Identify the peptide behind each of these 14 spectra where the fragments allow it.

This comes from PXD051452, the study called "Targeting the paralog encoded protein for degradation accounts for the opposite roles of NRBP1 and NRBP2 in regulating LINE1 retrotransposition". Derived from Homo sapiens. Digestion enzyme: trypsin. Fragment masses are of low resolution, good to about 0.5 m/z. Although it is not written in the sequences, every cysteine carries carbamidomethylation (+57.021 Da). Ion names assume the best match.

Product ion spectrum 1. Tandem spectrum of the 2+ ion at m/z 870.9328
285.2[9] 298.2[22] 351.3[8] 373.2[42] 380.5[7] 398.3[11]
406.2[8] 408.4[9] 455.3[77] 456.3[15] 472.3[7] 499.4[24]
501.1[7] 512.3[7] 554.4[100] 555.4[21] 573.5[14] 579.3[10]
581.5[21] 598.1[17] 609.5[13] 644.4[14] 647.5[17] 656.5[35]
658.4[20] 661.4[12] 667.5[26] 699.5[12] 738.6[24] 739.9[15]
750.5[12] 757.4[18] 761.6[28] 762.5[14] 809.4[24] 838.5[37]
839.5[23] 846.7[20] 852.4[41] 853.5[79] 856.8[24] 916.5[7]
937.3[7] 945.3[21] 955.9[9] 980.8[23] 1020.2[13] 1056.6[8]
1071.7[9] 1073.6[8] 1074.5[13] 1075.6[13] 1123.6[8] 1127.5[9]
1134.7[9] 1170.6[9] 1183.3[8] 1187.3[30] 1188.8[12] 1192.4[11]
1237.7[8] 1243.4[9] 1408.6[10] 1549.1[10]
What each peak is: 554.4 is y6+, 761.6 is b7+, 667.5 is y7+, 980.8 is y10+, 555.4 is y6+ isotope, 762.5 is b7+ isotope, 573.5 is b5-H2O+, 644.4 is b6-H2O+, 1074.5 is b10+, 1170.6 is b11-NH3+, 1056.6 is b10-H2O+, 1237.7 is y13+
Suggested sequence: [Acetyl]-NMDTSAVLAEIPAGPGR
Assignment confidence: weak, 40%
Other contenders: none in contention
Measured neutral mass: 1739.851 Da

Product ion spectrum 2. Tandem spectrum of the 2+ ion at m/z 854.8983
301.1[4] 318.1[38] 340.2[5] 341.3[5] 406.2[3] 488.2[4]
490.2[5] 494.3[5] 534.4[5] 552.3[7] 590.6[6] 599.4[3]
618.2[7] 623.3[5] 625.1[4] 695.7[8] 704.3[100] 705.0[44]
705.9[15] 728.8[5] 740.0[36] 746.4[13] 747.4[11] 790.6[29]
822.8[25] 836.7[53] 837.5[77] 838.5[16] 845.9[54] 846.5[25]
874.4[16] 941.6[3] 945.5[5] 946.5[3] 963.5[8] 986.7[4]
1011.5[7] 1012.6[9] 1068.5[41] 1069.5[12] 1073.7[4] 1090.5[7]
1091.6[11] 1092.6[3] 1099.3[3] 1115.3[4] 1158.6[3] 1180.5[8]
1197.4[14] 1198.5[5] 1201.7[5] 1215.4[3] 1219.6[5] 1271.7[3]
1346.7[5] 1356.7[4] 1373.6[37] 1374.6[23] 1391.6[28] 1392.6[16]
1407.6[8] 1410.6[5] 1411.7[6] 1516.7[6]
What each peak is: 704.3 is y12++, 845.9 is p-H2O++, 1068.5 is y9+, 318.1 is y2+, 1373.6 is b13-H2O+, 740.0 is y13++, 790.6 is y14++, 1391.6 is b13+, 1392.6 is b13+ isotope, 874.4 is y7+, 1197.4 is y10+, 746.4 is y6+, 1069.5 is y9+ isotope, 1091.6 is b10+, 1180.5 is y10-NH3+, 1407.6 is y12+, 963.5 is b9+, 618.2 is y5+, 1011.5 is y8+, 1516.7 is b14-H2O+, 623.3 is b6-H2O+, 945.5 is b9-H2O+, 1198.5 is y10+ isotope, 1219.6 is b11+, 490.2 is y4+, 1201.7 is b11-H2O+, 494.3 is b5-H2O+, 1073.7 is b10-H2O+, 301.1 is y2-NH3+, 599.4 is y10++, 1092.6 is b10+ isotope
Suggested sequence: ETAPLEGHQQQGDE[Methyl]R
Assignment confidence: strong, 90%
Other contenders: none in contention
Mods: methylation on E14
Monoisotopic mass: 1707.7812 Da
Measured neutral mass: 1707.782 Da
Order not shown by the fragments: P4-L5, G12-D13, E14-R15

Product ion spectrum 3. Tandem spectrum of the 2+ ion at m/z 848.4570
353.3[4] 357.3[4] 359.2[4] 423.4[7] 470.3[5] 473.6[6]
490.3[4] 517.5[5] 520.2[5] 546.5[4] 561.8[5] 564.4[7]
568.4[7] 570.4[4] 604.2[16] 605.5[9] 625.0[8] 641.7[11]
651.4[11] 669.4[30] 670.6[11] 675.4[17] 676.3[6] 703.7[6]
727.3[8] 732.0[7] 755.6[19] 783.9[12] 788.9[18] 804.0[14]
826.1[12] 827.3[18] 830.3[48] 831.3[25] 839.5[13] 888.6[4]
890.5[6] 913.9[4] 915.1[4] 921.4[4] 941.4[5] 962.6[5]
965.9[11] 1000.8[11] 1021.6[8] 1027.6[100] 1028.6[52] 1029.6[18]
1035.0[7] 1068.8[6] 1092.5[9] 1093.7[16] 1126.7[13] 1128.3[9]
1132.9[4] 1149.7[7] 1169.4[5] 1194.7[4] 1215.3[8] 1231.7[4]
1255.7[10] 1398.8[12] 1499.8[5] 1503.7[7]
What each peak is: 1027.6 is y10+, 1028.6 is y10+ isotope, 669.4 is b6+, 675.4 is y6+, 604.2 is y5+, 839.5 is p-H2O++, 1126.7 is y11+, 1398.8 is y13+, 651.4 is b6-H2O+, 1255.7 is y12+, 1021.6 is b10+, 423.4 is b4-H2O+, 890.5 is b9-H2O+, 676.3 is y6+ isotope, 570.4 is b5+, 490.3 is y4-NH3+
Suggested sequence: TPVE[Methyl]EVPAAIAPFQGR
Assignment confidence: very weak, 35%
Other contenders: none in contention
Measured neutral mass: 1694.899 Da

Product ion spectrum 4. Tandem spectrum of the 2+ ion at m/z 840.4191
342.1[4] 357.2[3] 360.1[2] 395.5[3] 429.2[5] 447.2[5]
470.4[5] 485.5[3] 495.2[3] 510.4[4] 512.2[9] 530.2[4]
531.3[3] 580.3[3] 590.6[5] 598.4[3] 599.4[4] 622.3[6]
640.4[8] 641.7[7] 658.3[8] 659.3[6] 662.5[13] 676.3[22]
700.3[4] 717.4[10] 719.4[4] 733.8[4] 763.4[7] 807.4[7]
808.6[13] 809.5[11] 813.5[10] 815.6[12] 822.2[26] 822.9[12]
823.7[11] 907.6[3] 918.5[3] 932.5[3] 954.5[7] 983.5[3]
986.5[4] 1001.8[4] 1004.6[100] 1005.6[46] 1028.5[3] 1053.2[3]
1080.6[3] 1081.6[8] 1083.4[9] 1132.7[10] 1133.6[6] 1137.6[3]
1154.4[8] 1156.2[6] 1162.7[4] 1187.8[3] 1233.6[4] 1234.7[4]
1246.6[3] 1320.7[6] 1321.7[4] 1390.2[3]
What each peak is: 1004.6 is y10+, 1005.6 is y10+ isotope, 676.3 is b6+, 662.5 is y6+, 1132.7 is y11+, 717.4 is y14++, 813.5 is b8-NH3+, 658.3 is b6-H2O+, 763.4 is y7+, 1320.7 is y13+, 1133.6 is y11+ isotope, 447.2 is b4+, 429.2 is b4-H2O+, 986.5 is y10-H2O+, 530.2 is b5-H2O+, 1233.6 is y12+, 1321.7 is y13+ isotope, 907.6 is y9+, 360.1 is b3+
Suggested sequence: [Acetyl]-GM[Oxidation]ISTQPGSTPLASFK
Assignment confidence: strong, 85%
Other contenders: none in contention
Mods: acetylation on the N-terminus and oxidation on M2
Monoisotopic mass: 1678.8236 Da
Measured neutral mass: 1678.824 Da
Order not shown by the fragments: G1-M2, G8-S9, P11-K16

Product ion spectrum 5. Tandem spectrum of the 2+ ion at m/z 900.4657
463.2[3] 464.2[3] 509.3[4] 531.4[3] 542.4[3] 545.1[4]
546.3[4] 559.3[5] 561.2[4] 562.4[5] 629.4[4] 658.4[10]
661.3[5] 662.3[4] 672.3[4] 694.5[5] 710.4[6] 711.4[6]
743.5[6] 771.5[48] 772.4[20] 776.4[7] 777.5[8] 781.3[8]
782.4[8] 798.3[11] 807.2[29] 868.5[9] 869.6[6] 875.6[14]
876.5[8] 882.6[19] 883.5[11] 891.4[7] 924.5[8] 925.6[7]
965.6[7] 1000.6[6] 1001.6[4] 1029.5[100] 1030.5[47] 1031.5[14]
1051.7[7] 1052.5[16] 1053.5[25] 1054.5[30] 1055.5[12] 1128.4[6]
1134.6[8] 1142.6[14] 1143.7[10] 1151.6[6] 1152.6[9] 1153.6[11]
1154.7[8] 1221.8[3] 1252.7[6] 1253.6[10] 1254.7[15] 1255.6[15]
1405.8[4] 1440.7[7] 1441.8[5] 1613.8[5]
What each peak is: 1029.5 is y9+, 771.5 is b7+, 1030.5 is y9+ isotope, 772.4 is b7+ isotope, 1142.6 is y10+, 658.4 is b6+, 1143.7 is y10+ isotope, 868.5 is b8+, 965.6 is b9+, 743.5 is a7+, 1613.8 is y14-H2O+, 559.3 is b5+, 1405.8 is b13+, 542.4 is b5-NH3+, 531.4 is a5+
Suggested sequence: APQVYVLPPPAE[Methyl]EM[Oxidation]TK
Assignment confidence: very weak, 20%
Other contenders: APQVYVLPPPAEE[Methyl]M[Oxidation]TK, very weak, 20%
Measured neutral mass: 1798.917 Da

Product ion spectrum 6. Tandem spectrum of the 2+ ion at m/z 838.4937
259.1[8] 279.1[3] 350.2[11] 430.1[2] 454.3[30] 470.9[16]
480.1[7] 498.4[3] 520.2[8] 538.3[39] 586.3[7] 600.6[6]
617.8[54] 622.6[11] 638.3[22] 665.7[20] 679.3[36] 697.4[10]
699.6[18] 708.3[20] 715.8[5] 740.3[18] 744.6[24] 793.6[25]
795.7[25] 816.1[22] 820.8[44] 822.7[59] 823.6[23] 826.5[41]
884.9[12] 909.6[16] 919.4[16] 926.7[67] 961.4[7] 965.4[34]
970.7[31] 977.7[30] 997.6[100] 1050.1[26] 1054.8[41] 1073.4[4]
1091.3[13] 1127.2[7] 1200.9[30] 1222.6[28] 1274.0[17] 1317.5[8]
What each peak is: 997.6 is b9+, 1054.8 is b10+, 679.3 is y7+, 977.7 is y10+, 454.3 is y4+, 1222.6 is b12+, 699.6 is b6+, 622.6 is y6+, 259.1 is a2+, 586.3 is b5+
Suggested sequence: [Delta:H(2)C(2)]-LFVEALGQIGPAPPLK
Assignment confidence: very weak, 30%
Other contenders: none in contention
Measured neutral mass: 1674.973 Da

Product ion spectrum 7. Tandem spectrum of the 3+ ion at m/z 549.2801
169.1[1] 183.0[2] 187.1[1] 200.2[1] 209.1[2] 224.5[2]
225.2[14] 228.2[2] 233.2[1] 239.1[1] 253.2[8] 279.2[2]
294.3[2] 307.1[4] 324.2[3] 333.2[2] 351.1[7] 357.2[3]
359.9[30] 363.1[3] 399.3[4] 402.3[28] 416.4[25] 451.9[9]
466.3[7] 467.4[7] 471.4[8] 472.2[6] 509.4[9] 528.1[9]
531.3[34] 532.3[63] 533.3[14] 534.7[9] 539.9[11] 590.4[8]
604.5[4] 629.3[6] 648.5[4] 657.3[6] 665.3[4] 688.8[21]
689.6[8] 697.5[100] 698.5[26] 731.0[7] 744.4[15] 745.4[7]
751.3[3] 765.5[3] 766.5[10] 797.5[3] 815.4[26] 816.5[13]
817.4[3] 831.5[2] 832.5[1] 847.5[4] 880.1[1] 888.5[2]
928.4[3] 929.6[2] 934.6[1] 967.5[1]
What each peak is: 697.5 is y12++, 359.9 is b6++, 815.4 is y7+, 416.4 is b7++, 688.8 is y12-NH3++ or y12-H2O++, 744.4 is y6+, 225.2 is a2+, 816.5 is y7+ isotope, 451.9 is b8++, 509.4 is b9++, 590.4 is y10++, 253.2 is b2+, 745.4 is y6+ isotope, 466.3 is y4+, 629.3 is y5+, 604.5 is b5+, 928.4 is y8+, 324.2 is a3+, 831.5 is b7+
Suggested sequence: [Delta:H(2)C(2)]-LIVDHNIADYM[Oxidation]TAK
Assignment confidence: moderate, 70%
Other contenders: none in contention
Measured neutral mass: 1644.818 Da

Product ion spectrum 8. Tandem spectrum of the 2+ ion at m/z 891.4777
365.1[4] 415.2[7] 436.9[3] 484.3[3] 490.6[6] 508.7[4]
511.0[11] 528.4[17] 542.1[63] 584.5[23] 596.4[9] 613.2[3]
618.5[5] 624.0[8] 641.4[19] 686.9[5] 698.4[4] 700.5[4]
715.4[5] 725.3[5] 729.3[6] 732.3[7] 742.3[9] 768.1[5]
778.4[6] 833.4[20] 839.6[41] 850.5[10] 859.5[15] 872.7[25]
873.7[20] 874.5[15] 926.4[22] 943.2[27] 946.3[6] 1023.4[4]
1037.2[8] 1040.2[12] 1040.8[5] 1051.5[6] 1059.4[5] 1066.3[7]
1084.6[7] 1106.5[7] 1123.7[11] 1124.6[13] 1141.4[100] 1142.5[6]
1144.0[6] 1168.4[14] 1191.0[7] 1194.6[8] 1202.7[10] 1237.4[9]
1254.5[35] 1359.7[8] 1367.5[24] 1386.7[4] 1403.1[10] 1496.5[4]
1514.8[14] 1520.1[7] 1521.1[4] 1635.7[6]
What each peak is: 1141.4 is y10+, 839.6 is y7+, 1254.5 is y11+, 943.2 is b8+, 1367.5 is y12+, 926.4 is y8+, 641.4 is b5+, 528.4 is b4+, 1514.8 is y13+, 1040.2 is y9+ or b9+, 511.0 is b4-NH3+, 742.3 is y6+ or b6+, 1237.4 is y11-NH3+, 415.2 is b3+, 1635.7 is b14+, 1142.5 is y10+ isotope, 613.2 is a5+
Suggested sequence: [Delta:H(2)C(2)]-QLFLITNSPFSFVDK
Assignment confidence: strong, 85%
Other contenders: none in contention
Mods: an acetaldehyde adduct on the N-terminus
Monoisotopic mass: 1780.9400 Da
Measured neutral mass: 1780.941 Da
Order not shown by the fragments: Q1-L2, T6-N7, P9-D14

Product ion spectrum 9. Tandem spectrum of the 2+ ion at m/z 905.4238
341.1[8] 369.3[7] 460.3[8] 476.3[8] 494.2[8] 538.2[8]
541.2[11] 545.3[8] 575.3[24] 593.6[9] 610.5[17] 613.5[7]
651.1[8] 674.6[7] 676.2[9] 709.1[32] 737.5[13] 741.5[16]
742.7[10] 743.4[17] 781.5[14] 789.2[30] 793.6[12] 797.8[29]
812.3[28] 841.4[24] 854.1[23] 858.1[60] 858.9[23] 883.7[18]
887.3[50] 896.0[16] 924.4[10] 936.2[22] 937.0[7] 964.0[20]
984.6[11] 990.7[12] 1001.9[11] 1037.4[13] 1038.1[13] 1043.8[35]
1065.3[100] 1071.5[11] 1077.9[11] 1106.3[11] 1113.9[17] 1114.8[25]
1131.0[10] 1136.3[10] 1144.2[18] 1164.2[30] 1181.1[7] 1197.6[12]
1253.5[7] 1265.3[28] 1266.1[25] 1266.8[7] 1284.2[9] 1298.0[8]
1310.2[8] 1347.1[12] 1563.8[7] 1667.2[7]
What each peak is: 1065.3 is y9+, 1164.2 is y10+, 789.2 is y7+, 1265.3 is y11+, 812.3 is y15++, 1266.1 is y11+ isotope, 575.3 is y5+, 936.2 is y8+, 1136.3 is b11+, 476.3 is y4+, 341.1 is b4-H2O+
Suggested sequence: SVGDGETVEFDVVEGE[Methyl]K
Assignment confidence: weak, 45%
Other contenders: SVGDGETVEFDVVE[Methyl]GEK, weak, 45%
Measured neutral mass: 1808.833 Da

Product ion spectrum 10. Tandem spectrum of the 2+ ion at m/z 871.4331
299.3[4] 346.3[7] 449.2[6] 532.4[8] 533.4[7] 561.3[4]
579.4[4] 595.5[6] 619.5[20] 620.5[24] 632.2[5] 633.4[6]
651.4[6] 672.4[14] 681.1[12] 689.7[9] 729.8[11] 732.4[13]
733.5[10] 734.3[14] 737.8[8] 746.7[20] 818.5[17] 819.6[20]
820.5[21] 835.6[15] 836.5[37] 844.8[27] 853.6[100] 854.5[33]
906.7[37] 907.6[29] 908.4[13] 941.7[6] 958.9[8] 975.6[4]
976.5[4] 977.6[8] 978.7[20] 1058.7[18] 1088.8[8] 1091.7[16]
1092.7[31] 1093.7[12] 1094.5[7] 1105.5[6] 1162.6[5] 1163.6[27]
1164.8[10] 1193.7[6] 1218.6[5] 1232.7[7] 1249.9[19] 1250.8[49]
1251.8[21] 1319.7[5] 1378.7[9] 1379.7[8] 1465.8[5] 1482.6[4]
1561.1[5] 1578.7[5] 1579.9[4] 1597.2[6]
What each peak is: 1250.8 is y13+, 836.5 is b8+, 906.7 is y9+, 1092.7 is y11+, 1163.6 is y12+, 1251.8 is y13+ isotope, 819.6 is y8+, 619.5 is y6+, 746.7 is y15++, 818.5 is b8-H2O+, 732.4 is y7+, 1093.7 is y11+ isotope, 681.1 is y14-H2O++, 1164.8 is y12+ isotope, 1378.7 is y14+, 977.6 is y10+, 1379.7 is y14+ isotope, 532.4 is y5+, 1232.7 is y13-H2O+, 346.3 is b3-H2O+, 1193.7 is b12-NH3+, 633.4 is b6-NH3+, 1105.5 is b11-H2O+, 1465.8 is b15-NH3+, 561.3 is b5-H2O+, 579.4 is b5+
Suggested sequence: YSLQSAN[Deamidated]ASSLSSGQLK
Assignment confidence: strong, 85%
Other contenders: none in contention
Mods: deamidation on N7
Monoisotopic mass: 1740.8530 Da
Measured neutral mass: 1740.852 Da
Order not shown by the fragments: Y1-S2, S13-K17

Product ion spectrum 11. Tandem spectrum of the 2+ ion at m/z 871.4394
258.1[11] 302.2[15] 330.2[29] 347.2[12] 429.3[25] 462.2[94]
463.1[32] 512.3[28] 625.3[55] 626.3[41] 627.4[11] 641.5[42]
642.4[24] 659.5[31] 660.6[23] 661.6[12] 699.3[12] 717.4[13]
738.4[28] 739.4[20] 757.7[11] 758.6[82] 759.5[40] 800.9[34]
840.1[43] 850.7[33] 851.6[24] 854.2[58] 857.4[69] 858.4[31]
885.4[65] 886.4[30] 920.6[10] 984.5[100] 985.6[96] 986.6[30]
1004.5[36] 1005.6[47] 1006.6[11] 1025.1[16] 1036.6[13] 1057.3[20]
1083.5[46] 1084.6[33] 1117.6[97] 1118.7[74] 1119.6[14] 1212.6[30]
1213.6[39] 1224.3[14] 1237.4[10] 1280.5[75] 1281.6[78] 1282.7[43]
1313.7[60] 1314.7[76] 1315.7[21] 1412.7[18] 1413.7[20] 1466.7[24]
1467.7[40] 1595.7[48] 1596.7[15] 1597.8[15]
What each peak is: 984.5 is y8+, 1117.6 is b10+, 462.2 is y4+, 1280.5 is b11+, 1118.7 is b10+ isotope, 857.4 is b8+, 885.4 is y7+, 1313.7 is y11+, 625.3 is y5+, 1595.7 is b14+, 1083.5 is y9+, 1004.5 is b9+, 1084.6 is y9+ isotope, 463.1 is y4+ isotope, 659.5 is b6+, 858.4 is b8+ isotope, 1212.6 is y10+, 886.4 is y7+ isotope, 330.2 is b3+, 738.4 is y6+, 512.3 is b5-H2O+, 429.3 is b4+, 1466.7 is b13+, 1412.7 is y12+, 302.2 is a3+, 1596.7 is b14+ isotope, 347.2 is y3+, 258.1 is y2-H2O+
Suggested sequence: [Delta:H(2)C(2)]-FGVVTEVVM[Oxidation]IYDAEK
Assignment confidence: strong, 90%
Other contenders: none in contention
Mods: an acetaldehyde adduct on the N-terminus and oxidation on M9
Monoisotopic mass: 1740.8644 Da
Measured neutral mass: 1740.864 Da
Order not shown by the fragments: F1-V3

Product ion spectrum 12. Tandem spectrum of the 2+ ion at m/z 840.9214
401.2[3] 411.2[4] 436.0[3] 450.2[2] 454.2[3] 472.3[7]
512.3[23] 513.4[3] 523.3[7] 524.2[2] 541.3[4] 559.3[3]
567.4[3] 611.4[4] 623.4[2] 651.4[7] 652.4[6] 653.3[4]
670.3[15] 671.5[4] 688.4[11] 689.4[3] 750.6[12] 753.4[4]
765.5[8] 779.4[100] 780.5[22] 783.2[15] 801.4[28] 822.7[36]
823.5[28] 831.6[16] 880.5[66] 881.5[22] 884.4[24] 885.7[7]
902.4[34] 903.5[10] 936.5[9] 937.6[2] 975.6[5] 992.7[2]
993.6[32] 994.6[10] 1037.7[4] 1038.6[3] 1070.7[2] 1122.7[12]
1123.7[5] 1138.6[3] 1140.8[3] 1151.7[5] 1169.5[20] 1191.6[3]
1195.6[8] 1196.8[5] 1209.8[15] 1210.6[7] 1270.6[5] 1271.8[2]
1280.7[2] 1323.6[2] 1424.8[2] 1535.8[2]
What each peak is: 880.5 is b9+, 801.4 is y8+, 881.5 is b9+ isotope, 1209.8 is b13+, 1122.7 is b12+, 523.3 is b6+, 472.3 is y4+, 1210.6 is b13+ isotope, 1123.7 is b12+ isotope, 541.3 is y5-H2O+, 1191.6 is b13-H2O+, 454.2 is y4-H2O+, 559.3 is y5+, 401.2 is y8++, 524.2 is b6+ isotope, 1323.6 is b14+
Suggested sequence: [Delta:H(2)C(2)]-GIAPASPM[Oxidation]LGNASNPNK
Assignment confidence: very weak, 30%
Other contenders: [Delta:H(2)C(2)]-GIAPASM[Oxidation]PLGNASNPNK, very weak, 5%
Measured neutral mass: 1679.828 Da

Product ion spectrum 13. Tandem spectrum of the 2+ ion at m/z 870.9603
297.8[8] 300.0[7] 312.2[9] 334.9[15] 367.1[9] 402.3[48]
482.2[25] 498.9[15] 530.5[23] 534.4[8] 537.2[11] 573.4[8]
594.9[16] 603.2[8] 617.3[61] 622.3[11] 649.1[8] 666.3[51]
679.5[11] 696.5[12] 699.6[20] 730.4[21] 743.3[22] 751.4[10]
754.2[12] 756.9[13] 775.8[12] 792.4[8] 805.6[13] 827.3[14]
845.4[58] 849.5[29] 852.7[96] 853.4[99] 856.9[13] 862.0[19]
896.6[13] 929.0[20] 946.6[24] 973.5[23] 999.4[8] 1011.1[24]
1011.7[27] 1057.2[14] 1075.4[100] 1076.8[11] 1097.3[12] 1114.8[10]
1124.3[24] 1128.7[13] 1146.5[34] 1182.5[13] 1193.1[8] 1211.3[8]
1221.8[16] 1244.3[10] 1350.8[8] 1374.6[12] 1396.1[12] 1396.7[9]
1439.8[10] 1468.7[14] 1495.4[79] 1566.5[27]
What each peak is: 1075.4 is y10+, 1495.4 is b14+, 617.3 is y6+, 845.4 is y8+, 666.3 is b6+, 402.3 is y4+, 1146.5 is y11+, 482.2 is b4+, 946.6 is y9+, 1124.3 is b10+, 530.5 is y5+, 730.4 is y7+, 862.0 is p-H2O++, 827.3 is y8-H2O+, 896.6 is b8+, 1374.6 is y13+, 1396.7 is b13+, 367.1 is b3+
Suggested sequence: [Delta:H(2)C(2)]-VQLDLAETDLSQGVAR
Assignment confidence: strong, 90%
Other contenders: none in contention
Mods: an acetaldehyde adduct on the N-terminus
Monoisotopic mass: 1739.9054 Da
Measured neutral mass: 1739.906 Da
Order not shown by the fragments: V1-L3, A15-R16

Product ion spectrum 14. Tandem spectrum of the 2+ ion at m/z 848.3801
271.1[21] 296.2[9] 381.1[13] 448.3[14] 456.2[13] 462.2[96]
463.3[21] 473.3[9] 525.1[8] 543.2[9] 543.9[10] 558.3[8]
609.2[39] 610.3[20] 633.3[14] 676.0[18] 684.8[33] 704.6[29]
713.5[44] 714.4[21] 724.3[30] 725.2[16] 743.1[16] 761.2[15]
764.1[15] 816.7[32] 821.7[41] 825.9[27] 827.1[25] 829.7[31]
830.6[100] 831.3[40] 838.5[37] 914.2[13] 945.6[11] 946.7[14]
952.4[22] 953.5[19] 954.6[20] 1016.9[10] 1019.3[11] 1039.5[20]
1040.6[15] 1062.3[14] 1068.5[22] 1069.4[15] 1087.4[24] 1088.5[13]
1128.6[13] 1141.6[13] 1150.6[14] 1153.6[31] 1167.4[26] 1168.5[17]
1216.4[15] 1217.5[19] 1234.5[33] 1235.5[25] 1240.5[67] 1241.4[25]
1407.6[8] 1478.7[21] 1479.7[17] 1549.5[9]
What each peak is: 462.2 is y4+, 1240.5 is y11+, 713.5 is y13++, 609.2 is y5+, 684.8 is y12++, 1234.5 is b11+, 1153.6 is y10+, 724.3 is y6+, 1235.5 is b11+ isotope, 1241.4 is y11+ isotope, 1087.4 is b10+, 952.4 is y8+, 1478.7 is b13+, 271.1 is b2+, 463.3 is y4+ isotope, 610.3 is y5+ isotope, 1039.5 is y9+, 1217.5 is b11-NH3+, 1479.7 is b13+ isotope, 725.2 is y6+ isotope, 1216.4 is b11-H2O+, 1040.6 is y9+ isotope, 1088.5 is b10+ isotope, 456.2 is b4+, 1549.5 is b14+, 543.2 is b5+, 525.1 is b5-H2O+, 1407.6 is y13-H2O+
Suggested sequence: [Acetyl]-DLGQSNSDLDM[Oxidation]PFAK
Assignment confidence: moderate, 80%
Other contenders: none in contention
Measured neutral mass: 1694.746 Da